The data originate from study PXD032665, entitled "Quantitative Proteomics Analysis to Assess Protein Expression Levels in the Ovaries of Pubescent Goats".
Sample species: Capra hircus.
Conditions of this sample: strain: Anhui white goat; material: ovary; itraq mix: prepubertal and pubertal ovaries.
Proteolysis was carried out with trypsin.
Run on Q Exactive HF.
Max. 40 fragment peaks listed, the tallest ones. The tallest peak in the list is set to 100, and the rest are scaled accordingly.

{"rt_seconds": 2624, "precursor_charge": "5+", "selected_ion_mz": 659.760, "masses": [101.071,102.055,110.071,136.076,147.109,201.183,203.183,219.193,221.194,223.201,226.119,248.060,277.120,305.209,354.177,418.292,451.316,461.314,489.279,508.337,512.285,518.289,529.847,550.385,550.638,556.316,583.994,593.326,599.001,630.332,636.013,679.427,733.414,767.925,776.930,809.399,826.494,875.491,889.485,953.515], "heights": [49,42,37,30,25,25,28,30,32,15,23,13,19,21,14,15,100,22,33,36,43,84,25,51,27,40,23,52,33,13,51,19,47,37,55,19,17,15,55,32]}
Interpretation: [iTRAQ8plex]-IK[iTRAQ8plex]AHYEDSPQQVFSTEFEVK[iTRAQ8plex]
Match probability: 99%
Chemical formula: C129[13C]21H232N35[15N]3O44; Cleavages seen: 12 of 19
Peak assignments:
451.316 y1
518.289 b8 3+
889.485 b10 2+
776.930 b8 2+
593.326 b10 3+
636.013 b11 3+
550.385 y2
101.071 imm. Q
733.414 b7 2+
102.055 imm. E
110.071 imm. H
767.925 b8-H2O 2+
489.279 b7 3+
953.515 b11 2+
136.076 imm. Y
550.638 b9 3+
529.847 b4 2+
226.119 internal-PQ
461.314 b3 2+
277.120 internal-EF
679.427 y3
826.494 y4
418.292 b1
354.177 internal-PQQ